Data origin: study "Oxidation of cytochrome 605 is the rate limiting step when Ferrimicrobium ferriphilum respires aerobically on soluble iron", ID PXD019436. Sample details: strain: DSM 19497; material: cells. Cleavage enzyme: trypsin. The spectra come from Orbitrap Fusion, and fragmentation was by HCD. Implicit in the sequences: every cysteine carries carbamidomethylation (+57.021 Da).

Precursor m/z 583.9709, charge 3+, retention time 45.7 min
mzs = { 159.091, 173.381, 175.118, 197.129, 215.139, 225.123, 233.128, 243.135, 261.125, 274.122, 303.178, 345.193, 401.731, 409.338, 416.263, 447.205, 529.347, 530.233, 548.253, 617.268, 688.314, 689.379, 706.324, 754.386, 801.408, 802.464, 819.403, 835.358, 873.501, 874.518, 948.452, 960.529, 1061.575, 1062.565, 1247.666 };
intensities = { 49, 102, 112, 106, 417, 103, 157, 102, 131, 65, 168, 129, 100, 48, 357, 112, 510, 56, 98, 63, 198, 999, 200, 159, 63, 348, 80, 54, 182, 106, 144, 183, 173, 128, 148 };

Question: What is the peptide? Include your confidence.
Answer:
- EIPYWTSAICLLQR - 0.99

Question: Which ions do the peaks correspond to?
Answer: 159.091 (immonium W), 175.118 (y1), 215.139 (a2), 225.123 (b2-H2O), 233.128 (int(PY-CO)), 243.135 (b2), 261.125 (int(PY)), 274.122 (int(IC)), 303.178 (y2), 345.193 (y5²⁺), 401.731 (y6²⁺), 416.263 (y3), 447.205 (int(PYW)), 529.347 (y4), 548.253 (int(PYWT)), 689.379 (y5), 706.324 (int(PYWTSA)), 754.386 (y12²⁺), 802.464 (y6), 873.501 (y7), 948.452 (b8), 960.529 (y8), 1061.575 (y9), 1247.666 (y10)

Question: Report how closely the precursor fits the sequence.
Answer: Theory gives m/z 583.9713; the error is then -0.6 ppm.

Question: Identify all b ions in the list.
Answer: b2 and b8.